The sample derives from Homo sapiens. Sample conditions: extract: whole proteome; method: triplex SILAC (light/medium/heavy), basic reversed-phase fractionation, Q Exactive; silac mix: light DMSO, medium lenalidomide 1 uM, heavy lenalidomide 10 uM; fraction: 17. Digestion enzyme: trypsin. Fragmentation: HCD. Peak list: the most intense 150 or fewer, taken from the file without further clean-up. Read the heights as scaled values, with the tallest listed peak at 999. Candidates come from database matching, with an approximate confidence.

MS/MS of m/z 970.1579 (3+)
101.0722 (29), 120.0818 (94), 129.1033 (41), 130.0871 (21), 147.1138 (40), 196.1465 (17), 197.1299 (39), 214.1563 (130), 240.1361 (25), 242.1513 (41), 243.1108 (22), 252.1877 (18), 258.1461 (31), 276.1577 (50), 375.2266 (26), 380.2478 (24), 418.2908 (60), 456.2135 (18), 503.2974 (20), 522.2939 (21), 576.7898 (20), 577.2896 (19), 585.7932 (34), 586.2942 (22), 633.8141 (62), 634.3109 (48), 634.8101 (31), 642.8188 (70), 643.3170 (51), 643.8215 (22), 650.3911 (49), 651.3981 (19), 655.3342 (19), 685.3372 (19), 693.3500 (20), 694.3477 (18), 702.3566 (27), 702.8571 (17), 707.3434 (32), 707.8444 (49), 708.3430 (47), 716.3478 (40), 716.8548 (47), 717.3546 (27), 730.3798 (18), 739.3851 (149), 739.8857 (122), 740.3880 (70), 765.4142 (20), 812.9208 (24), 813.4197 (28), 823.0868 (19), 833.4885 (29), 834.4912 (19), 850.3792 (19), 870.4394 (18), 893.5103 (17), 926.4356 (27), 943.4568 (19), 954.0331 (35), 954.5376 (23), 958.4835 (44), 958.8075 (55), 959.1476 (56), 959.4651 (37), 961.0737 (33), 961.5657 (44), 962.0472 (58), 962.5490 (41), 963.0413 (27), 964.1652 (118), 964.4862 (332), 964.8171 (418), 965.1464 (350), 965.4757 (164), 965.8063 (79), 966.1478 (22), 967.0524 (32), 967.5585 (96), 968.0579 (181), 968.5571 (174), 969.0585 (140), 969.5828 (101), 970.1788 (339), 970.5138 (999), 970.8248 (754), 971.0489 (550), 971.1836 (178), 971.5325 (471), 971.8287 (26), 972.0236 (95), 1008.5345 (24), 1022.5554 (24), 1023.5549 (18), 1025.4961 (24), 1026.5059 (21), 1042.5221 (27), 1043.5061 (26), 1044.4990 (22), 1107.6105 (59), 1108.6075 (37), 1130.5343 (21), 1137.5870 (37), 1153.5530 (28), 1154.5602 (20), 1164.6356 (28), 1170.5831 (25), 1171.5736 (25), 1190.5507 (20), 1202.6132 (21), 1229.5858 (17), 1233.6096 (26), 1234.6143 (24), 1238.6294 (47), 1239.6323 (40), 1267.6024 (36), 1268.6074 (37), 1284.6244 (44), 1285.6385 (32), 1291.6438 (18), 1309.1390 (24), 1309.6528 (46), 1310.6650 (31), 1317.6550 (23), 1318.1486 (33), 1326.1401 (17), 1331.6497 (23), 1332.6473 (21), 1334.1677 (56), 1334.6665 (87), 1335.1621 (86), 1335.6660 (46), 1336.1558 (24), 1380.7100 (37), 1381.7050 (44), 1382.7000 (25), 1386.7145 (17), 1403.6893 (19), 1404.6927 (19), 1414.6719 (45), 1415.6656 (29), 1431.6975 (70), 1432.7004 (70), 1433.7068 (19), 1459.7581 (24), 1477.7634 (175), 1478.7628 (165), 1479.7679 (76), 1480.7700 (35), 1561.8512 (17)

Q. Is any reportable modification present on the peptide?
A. No.

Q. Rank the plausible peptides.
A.
1. QISDVERDVQNFPAATDEKDKFVEK: 99%

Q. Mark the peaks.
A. a1 101.0722; imm F 120.0818; y1-H2O 129.1033; y1-NH3 130.0871; y1 147.1138; a2 214.1563; PAA internal 240.1361; b2 242.1513; QN internal 243.1108; y2-H2O 258.1461; y2 276.1577; y3 375.2266; PAATD internal 456.2135; y4 522.2939; b10-H2O²⁺ 576.7898; b10-H2O²⁺ isotope 577.2896; b10²⁺ 585.7932; b10²⁺ isotope 586.2942; b11-H2O²⁺ 633.8141; b11-H2O²⁺ isotope 634.3109; b11-H2O²⁺ 2nd isotope 634.8101; b11²⁺ 642.8188; b11²⁺ isotope 643.3170; b11²⁺ 2nd isotope 643.8215; y5 650.3911; y5 isotope 651.3981; y11²⁺ 655.3342; b12-H2O²⁺ 707.3434; b12-NH3²⁺ 707.8444; b12-NH3²⁺ isotope 708.3430; b12²⁺ 716.3478; b12²⁺ isotope 716.8548; b12²⁺ 2nd isotope 717.3546; y13-H2O²⁺ 730.3798; y13²⁺ 739.3851; y13²⁺ isotope 739.8857; y13²⁺ 2nd isotope 740.3880; y6 765.4142; y14²⁺ 812.9208; y14²⁺ isotope 813.4197; y7 893.5103; b8-NH3 926.4356; b8 943.4568; precursor-H2O³⁺ 964.1652; precursor-NH3³⁺ 964.4862; precursor-NH3³⁺ isotope 964.8171; precursor-NH3³⁺ 2nd isotope 965.1464; precursor-NH3³⁺ 3rd isotope 965.4757; y8 1022.5554; y8 isotope 1023.5549; b9-NH3 1025.4961; b9-NH3 isotope 1026.5059; b9 1042.5221; y9 1137.5870; b10-NH3 1153.5530; b10-NH3 isotope 1154.5602; b10 1170.5831; y10 1238.6294; y10 isotope 1239.6323; b22²⁺ 1267.6024; b11 1284.6244; b11 isotope 1285.6385; y11-H2O 1291.6438; y11 1309.6528; y11 isotope 1310.6650; y23²⁺ 1334.1677; y23²⁺ isotope 1334.6665; y23²⁺ 2nd isotope 1335.1621; y23²⁺ 3rd isotope 1335.6660; y12 1380.7100; y24-H2O²⁺ 1381.7050; b12-NH3 1414.6719; b12-NH3 isotope 1415.6656; b12 1431.6975; b12 isotope 1432.7004; b12 2nd isotope 1433.7068; y13-H2O 1459.7581; y13 1477.7634; y13 isotope 1478.7628; y13 2nd isotope 1479.7679; y13 3rd isotope 1480.7700

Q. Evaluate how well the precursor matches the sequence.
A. +9.2 ppm, based on a calculated m/z of 970.1490.